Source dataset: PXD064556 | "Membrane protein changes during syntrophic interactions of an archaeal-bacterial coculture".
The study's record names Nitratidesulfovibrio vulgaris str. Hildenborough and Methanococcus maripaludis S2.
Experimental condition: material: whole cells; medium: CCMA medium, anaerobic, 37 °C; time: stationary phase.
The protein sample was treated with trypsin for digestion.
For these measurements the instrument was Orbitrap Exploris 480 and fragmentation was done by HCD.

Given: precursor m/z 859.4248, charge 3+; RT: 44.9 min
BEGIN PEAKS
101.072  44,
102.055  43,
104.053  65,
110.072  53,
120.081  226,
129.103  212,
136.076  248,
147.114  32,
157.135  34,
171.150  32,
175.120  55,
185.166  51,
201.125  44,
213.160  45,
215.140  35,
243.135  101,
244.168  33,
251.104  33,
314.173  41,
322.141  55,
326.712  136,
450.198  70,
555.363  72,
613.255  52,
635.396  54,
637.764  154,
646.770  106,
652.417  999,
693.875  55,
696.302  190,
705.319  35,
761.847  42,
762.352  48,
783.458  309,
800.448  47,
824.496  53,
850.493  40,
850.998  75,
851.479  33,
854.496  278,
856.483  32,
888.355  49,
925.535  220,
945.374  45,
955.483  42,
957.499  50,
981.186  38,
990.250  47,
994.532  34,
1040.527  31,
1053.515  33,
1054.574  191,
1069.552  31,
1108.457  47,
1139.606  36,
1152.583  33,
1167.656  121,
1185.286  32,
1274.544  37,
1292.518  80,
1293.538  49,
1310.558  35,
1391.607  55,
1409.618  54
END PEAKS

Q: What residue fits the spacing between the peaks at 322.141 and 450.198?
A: A residue mass of 128.059, that of glutamine (Q), matches the observed gap of 128.057.

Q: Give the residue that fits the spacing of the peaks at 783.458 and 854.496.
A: The spacing of 71.038 matches alanine (A), whose residue mass is 71.037.

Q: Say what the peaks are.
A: 175.120 (y(1)) | 555.363 (y(5)) | 652.417 (y(6)) | 326.712 (y(6) 2+) | 783.458 (y(7)) | 854.496 (y(8)) | 925.535 (y(9)) | 1054.574 (y(10)) | 1167.656 (y(11)) | 322.141 (b(3)) | 450.198 (b(4)) | 613.255 (b(5)) | 888.355 (b(8)) | 945.374 (b(9)) | 1108.457 (b(10)) | 1310.558 (b(12)) | 1409.618 (b(13)) | 635.396 (y(6)-NH3) | 1292.518 (b(12)-H2O) | 1391.607 (b(13)-H2O) | 185.166 (internal VI-CO) | 201.125 (internal TV) | 213.160 (internal VI) | 215.140 (internal IE-CO) | 243.135 (internal IE) | 251.104 (internal YS) | 314.173 (internal IEA) | 101.072 (immonium Q) | 102.055 (immonium E) | 104.053 (immonium M) | 136.076 (immonium Y)

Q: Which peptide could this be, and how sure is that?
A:
#1 TGYQYSGMGYTTVIEAAMPPLVAR [almost certain, 99%]

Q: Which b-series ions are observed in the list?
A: b3, b4, b5, b8, b9, b10, b12 and b13.

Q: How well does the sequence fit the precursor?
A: Using the theoretical m/z of 859.4223, one obtains an error of +2.9 ppm.

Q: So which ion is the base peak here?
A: The identity of the m/z 652.417 peak is y(6): the last 6 residues (PPLVAR), charge 1+.